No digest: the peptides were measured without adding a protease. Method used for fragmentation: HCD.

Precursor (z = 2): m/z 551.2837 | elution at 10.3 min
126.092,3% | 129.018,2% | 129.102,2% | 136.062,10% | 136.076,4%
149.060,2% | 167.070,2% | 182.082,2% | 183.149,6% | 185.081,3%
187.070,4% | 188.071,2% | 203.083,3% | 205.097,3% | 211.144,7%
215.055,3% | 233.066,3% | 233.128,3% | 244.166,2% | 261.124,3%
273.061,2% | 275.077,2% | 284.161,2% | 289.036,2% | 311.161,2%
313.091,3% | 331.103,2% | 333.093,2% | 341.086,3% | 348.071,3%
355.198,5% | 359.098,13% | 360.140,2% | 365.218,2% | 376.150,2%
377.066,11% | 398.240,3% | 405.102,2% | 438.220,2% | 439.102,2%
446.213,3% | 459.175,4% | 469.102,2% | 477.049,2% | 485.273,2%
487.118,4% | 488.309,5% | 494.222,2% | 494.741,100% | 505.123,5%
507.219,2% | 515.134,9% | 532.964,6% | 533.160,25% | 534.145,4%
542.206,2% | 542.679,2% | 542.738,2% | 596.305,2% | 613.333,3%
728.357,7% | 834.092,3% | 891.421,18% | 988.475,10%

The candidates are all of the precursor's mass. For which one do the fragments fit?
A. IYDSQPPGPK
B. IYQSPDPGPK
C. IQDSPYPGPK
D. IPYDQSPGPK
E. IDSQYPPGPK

D

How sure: 99%
Fragment assignments:
129.102: y1-18
136.076: Imm-Y
183.149: a2
211.144: b2
233.128: int(PY-28)
244.166: y2
261.124: int(PY)
284.161: y3-17
376.150: int(PYD)
398.240: y4
446.213: y8(2+)
485.273: y5
494.741: y9(2+)
596.305: y6-17
613.333: y6
728.357: y7
891.421: y8
988.475: y9